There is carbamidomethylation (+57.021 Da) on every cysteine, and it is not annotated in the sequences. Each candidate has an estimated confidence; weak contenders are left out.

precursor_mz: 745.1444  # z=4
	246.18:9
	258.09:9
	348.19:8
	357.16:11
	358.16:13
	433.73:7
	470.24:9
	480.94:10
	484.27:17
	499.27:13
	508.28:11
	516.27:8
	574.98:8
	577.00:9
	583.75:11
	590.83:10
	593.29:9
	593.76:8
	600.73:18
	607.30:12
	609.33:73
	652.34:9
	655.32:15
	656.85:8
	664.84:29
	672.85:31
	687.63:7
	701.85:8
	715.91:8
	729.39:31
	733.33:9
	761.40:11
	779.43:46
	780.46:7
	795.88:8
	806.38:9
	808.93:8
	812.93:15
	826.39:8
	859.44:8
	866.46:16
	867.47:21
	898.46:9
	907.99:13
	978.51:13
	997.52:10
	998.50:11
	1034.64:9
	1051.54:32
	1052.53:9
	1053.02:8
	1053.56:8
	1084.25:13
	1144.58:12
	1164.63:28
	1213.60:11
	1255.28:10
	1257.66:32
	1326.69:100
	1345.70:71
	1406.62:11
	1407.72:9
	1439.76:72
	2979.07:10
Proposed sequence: GFHGIKEEVFLSIPCVLGQSGITDFVK [highly likely]
Modifications: only the fixed ones | Share of listed intensity explained: 52% | Cleavages seen: 12 of 26 | Protein match: L-lactate dehydrogenase C chain (Ldhc, P00342) | Location: 279-305
Labelled peaks: 246.18: y2, 433.73: y8++, 470.24: int(IPCV), 499.27: b9++, 508.28: y4, 609.33: y5, 655.32: int(PCVLGQ), 672.85: b12++, 729.39: b13++, 779.43: y7, 808.93: y15-NH3++, 866.46: y8, 898.46: b16-H2O++, 997.52: b9, 1051.54: y10, 1144.58: b10, 1164.63: y11, 1257.66: b11, 1326.69: b12-H2O, 1407.72: b26-NH3++, 1439.76: b13-H2O

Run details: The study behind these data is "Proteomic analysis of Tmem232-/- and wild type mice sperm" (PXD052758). The sample derives from Mus musculus. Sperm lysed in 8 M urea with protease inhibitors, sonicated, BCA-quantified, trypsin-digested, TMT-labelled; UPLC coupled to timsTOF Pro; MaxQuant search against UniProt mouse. Sample conditions: material: sperm from caudal epididymis; time: 8 weeks old; multiplexed genotypes: Tmem232 knockout and wild type. Proteolysis: trypsin. Recorded on timsTOF Pro. Peaks come from MaxQuant's processed lists, in which most multiply charged fragments are given as 1+.